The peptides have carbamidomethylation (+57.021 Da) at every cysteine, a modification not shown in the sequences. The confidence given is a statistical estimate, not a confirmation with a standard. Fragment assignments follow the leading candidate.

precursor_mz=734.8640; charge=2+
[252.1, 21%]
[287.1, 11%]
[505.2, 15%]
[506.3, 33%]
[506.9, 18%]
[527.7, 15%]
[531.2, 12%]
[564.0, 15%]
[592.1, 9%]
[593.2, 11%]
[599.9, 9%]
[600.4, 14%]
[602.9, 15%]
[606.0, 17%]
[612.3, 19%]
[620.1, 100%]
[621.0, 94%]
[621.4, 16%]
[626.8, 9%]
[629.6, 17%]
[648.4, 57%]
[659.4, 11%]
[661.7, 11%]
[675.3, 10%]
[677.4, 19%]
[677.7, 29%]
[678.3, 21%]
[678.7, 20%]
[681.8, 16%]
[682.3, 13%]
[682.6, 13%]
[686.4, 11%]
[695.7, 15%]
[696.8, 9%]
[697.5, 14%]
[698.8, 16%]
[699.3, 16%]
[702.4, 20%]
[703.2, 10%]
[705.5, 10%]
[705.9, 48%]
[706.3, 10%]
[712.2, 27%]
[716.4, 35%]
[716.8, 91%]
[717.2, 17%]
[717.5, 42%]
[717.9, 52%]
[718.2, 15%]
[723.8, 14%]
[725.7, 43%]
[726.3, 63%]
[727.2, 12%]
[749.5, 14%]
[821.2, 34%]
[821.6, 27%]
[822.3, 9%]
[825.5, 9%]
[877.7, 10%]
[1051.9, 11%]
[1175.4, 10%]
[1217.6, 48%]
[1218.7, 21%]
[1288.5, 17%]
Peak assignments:
ion	m/z
y5	648.4
y8 +GGD	877.7
y11 +PDK	1217.6
b2 +NH	252.1
b5 +PDK	592.1
b7 +GG	706.3
b8 +D	821.2
b11 +PEK	1175.4
prec-H2O++	726.3
y11 isotope	1218.7
Ranked matches:
1. NHPDKGGDPEKFK (99%)
Theoretical neutral mass: 1467.7106 Da
Error: +1.9 ppm
Matched intensity: 19%
Bond coverage: 5 of 12

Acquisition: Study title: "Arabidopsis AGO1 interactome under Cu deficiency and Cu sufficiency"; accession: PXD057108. In terms of species, the sample is from Arabidopsis thaliana. Sample details: strain: Col-0; material: seedlings; time: 12 days growth; extract: Strep-Tactin affinity purification of TST-AGO1 complexes. For digestion, trypsin was used. Acquired on Orbitrap Fusion with CID. The fragment scans are low resolution (about ±0.5 m/z).